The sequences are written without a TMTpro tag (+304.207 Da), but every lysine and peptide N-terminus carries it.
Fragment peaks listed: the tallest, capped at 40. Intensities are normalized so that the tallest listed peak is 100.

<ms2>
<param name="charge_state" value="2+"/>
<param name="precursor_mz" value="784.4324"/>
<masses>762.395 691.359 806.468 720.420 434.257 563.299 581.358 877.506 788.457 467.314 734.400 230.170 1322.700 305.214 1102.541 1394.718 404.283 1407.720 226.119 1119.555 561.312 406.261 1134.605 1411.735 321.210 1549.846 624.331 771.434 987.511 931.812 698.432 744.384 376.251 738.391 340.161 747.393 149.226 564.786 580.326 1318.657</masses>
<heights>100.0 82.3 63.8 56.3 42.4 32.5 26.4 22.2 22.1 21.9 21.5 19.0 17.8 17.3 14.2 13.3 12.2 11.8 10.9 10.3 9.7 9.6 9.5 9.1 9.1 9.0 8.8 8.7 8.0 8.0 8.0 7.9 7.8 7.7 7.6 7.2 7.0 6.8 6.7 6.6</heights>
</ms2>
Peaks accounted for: no ion series assigned
Best candidate: no peptide assigned
Observed mass: 1566.850 Da

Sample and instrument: Species: Mus musculus. Experimental condition: strain: C57BL/6J; genotype: wild type; mixed in run: ages 6, 15, 24 and 30 months. Enzyme: trypsin. Instrument used: Orbitrap Fusion Lumos.